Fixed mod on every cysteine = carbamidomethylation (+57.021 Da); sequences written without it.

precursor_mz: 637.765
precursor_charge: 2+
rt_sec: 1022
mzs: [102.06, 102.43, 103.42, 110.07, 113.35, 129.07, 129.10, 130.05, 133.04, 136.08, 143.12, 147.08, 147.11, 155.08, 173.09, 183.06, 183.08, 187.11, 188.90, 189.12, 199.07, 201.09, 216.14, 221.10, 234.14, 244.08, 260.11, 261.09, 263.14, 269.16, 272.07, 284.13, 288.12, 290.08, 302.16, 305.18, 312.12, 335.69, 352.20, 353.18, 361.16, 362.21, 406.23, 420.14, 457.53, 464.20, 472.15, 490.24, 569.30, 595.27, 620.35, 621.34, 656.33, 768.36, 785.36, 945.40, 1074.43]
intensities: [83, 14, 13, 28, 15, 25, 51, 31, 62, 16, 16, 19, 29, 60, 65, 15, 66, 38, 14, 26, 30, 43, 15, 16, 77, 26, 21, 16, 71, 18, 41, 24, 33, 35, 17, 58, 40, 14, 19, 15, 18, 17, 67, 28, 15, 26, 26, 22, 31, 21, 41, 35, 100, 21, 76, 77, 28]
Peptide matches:
#1 EAECESYTASK, probability 0.99
PTMs: only the fixed ones; Monoisotopic mass: 1273.5132 Da; Intensity explained: 57%; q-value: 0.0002; Precursor neutral mass: 1273.515 Da; Order not fixed by the main ion series: E1-A2
Ions assigned:
y1 147.11
y2 234.14
y3 305.18
y4 406.23
y5 569.30
y6 656.33
y7 785.36
y8 945.40
y9 1074.43
b2 201.09
y1-18 129.10
y2-18 216.14
y8-18(2+) 464.20
b2-18 183.08
b3-18 312.12
b4-18 472.15
a1 102.06
a2 173.09
internal EC-18 272.07
internal EC 290.08
imm(C(cam)) 133.04
imm(Y) 136.08

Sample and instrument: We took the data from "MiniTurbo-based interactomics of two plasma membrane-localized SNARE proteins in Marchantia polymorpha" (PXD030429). Source organism: Marchantia polymorpha. Streptavidin or Myc-Trap pulldown, on-bead trypsin digestion, stage-tip desalting; nanoLC C18 (EASY-nLC) coupled to Q Exactive (Plus), DDA Top10/Top15 HCD. Proteolytic enzyme: trypsin. MS instrument: Q Exactive | fragmentation: HCD.